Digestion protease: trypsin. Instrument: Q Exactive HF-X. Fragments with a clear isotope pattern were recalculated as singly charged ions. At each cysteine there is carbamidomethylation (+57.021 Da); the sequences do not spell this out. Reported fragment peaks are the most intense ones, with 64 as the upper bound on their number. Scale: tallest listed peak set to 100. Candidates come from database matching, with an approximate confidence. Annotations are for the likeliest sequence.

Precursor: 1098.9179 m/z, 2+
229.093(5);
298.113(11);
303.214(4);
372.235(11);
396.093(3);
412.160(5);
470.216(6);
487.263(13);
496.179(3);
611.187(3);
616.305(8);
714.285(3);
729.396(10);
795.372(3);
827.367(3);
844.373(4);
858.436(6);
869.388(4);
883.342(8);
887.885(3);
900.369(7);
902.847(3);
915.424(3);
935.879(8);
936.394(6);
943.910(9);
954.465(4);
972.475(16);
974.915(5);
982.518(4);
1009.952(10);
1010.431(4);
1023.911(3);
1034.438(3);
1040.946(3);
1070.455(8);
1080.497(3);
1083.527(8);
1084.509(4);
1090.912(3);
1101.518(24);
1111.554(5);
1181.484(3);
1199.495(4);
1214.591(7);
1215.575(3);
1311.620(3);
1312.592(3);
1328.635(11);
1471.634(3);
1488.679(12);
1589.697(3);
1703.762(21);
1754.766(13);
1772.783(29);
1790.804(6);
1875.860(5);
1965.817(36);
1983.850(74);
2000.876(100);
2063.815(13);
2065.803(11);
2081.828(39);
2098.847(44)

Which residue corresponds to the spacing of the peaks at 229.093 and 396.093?
Spacing 167.000 -> serine (S) with phosphorylation, residue mass 166.998.

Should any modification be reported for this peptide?
Yes. Modification list: phosphorylation on S3 and phosphorylation on S15.

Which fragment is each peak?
{"1101.52": "y9-H3PO4", "1703.76": "y14-H3PO4", "972.48": "y8-H3PO4", "487.26": "y4-H3PO4", "1488.68": "y12-H3PO4", "1328.64": "y11-H3PO4", "298.11": "b3-H3PO4", "372.24": "y3-H3PO4", "729.40": "y6-H3PO4", "935.88": "y15-H3PO4^2+", "616.31": "y5-H3PO4", "1070.46": "y8", "900.37": "b8-H3PO4", "1214.59": "y10-H3PO4", "858.44": "y7-H3PO4", "470.22": "y3", "229.09": "b2", "412.16": "b4-H3PO4", "1199.50": "y9", "303.21": "y2", "827.37": "y6", "1181.48": "y9-H2O", "714.29": "y5", "1312.59": "y10", "611.19": "b5", "396.09": "b3", "795.37": "y13-H3PO4^2+"}

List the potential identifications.
* NNS[Phospho]NTCNIENELEDS[Phospho]RK, confident, 99%